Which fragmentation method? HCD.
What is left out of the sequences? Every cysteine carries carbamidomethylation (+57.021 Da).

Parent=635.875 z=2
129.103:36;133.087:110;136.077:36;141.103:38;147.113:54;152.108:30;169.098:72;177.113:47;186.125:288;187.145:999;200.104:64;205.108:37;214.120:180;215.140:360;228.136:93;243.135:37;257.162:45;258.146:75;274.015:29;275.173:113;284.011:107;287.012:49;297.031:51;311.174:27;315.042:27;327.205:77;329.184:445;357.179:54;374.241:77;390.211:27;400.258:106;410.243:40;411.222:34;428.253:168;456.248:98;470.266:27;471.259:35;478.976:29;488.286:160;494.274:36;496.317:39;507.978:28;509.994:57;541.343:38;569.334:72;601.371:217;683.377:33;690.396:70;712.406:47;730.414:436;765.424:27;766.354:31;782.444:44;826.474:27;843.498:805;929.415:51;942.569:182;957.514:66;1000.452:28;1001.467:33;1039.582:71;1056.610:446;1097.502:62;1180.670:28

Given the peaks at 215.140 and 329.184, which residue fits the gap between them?
The two peaks differ by 114.044; this matches asparagine (N), residue mass 114.043.

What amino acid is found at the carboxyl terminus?
Lysine (K)

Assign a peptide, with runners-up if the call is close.
TLNVIELNVQK
Certainty: 99%
Lower-ranked matches: nothing close

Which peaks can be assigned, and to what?
a2 (187.15), y7 (843.50), y9 (1056.61), b3 (329.18), y6 (730.41), b2 (215.14), int(NV-CO) (186.13), y5 (601.37), y8 (942.57), int(NV) (214.12), b4 (428.25), y4 (488.29), y2 (275.17), a4 (400.26), int(NVIE) (456.25), int(LN) (228.14), y3 (374.24), int(LNV) (327.21), y2-NH3 (258.15), y9-NH3 (1039.58), int(ELN) (357.18), y1 (147.11), y6-H2O (712.41), y2-H2O (257.16), b4-H2O (410.24), b5 (541.34), int(IE) (243.14), y1-H2O (129.10), y4-NH3 (471.26), b4-NH3 (411.22), int(IELN) (470.27), b3-H2O (311.17), y7-NH3 (826.47)

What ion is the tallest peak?
Ion: a2. m/z: 187.145. Corresponds to the first 2 residues (TL), charge 1+, minus CO.

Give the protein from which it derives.
Syntaxin-11 (STX11, O75558), residues 241 to 251.